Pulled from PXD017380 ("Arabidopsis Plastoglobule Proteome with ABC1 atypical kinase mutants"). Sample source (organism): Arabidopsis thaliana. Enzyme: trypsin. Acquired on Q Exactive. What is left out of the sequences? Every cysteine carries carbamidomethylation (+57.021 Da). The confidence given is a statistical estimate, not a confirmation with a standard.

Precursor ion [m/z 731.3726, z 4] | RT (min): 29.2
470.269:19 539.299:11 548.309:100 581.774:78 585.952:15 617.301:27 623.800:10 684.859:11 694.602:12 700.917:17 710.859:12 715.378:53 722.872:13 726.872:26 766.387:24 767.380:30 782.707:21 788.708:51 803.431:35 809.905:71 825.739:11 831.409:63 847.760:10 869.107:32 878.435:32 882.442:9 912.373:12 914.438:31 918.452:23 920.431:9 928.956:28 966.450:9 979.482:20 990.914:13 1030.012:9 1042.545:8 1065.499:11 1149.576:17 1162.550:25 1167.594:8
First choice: FGIIKGTM[+15.9949]TTTHSYTGDQRLLDASHR
Match confidence: probable, 90%
Mods: oxidation on M8
Chemical formula: C125H200N38O41S
Calculated monoisotopic mass: 2921.4454 Da
Bond coverage: 12 of 25
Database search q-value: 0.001
Peak annotations:
470.269 19 unassigned
539.299 11 y9-H2O^2+
548.309 100 y9^2+
581.774 78 unassigned
585.952 15 y15^3+
617.301 27 unassigned
623.800 10 unassigned
684.859 11 y12^2+
694.602 12 y25^4+
700.917 17 unassigned
710.859 12 unassigned
715.378 53 parent-CH4SO^4+
722.872 13 unassigned
726.872 26 parent-H2O^4+
766.387 24 y13^2+
767.380 30 unassigned
782.707 21 unassigned
788.708 51 y21^3+
803.431 35 unassigned
809.905 71 y14^2+
825.739 11 unassigned
831.409 63 y22^3+
847.760 10 unassigned
869.107 32 y23^3+
878.435 32 y15^2+
882.442 9 unassigned
912.373 12 unassigned
914.438 31 b17^2+
918.452 23 unassigned
920.431 9 y16-NH3^2+
928.956 28 y16^2+
966.450 9 unassigned
979.482 20 y17^2+
990.914 13 unassigned
1030.012 9 y18^2+
1042.545 8 unassigned
1065.499 11 unassigned
1149.576 17 unassigned
1162.550 25 unassigned
1167.594 8 unassigned